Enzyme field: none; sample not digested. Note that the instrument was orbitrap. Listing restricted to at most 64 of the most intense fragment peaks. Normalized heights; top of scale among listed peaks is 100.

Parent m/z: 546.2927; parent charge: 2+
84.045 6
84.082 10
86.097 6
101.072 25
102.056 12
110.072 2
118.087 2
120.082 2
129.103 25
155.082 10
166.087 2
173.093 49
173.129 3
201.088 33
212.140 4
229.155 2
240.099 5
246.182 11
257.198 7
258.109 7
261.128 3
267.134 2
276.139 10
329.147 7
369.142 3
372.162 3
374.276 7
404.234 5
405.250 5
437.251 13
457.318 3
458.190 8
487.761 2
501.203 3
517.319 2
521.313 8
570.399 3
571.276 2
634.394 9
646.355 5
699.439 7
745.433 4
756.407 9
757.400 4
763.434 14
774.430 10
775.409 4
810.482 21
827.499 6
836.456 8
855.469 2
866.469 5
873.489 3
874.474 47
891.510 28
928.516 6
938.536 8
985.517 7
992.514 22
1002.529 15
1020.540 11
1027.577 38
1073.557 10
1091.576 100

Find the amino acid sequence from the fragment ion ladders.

Precursor at m/z 546.2927 and 2+, hence neutral mass 1090.571 Da.

y ions: C-terminus first, starting mass water plus a proton (19.018):
y1 118.087: +99.069 = V
y2 246.182: +128.095 = K
y3 374.276: +128.094 = K
y4 521.313: +147.037 = M(+15.99)
y5 634.394: +113.081 = L/I
y6 763.434: +129.040 = E
y7 891.510: +128.076 = Q
y8 1020.540: +129.030 = E
Remainder from the last y ion to MH+: 71.04 = A

b series (read from the N-terminus; start 1.007, a proton):
b2 201.088: +200.081 = a gap consistent with A + E, or C + P
b3 329.147: +128.059 = Q
b4 458.190: +129.043 = E
b5 571.276: +113.086 = L/I

The matched peptide is AEQEIM[Oxidation]KKV, calculated mass 1090.569 Da. These steps cannot tell L from I.

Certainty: confident, 99%
Explained peaks:
mz,ion
118.09,y1
246.18,y2
374.28,y3
521.31,y4
634.39,y5
763.43,y6
891.51,y7
1020.54,y8
201.09,b2
329.15,b3
458.19,b4
571.28,b5
487.76,b8++
229.16,y2-NH3
457.32,y4-CH4SO
570.40,y5-CH4SO
699.44,y6-CH4SO
745.43,y6-H2O
827.50,y7-CH4SO
873.49,y7-H2O
874.47,y7-NH3
437.25,y7-H2O++
1002.53,y8-H2O
173.09,a2
1091.58,precursor
404.23,internal-M[Oxidation]KK
517.32,internal-IM[Oxidation]KK
84.05,E-H2O immonium
84.08,K-NH3 immonium
86.10,L/I immonium
101.07,Q immonium
102.06,E immonium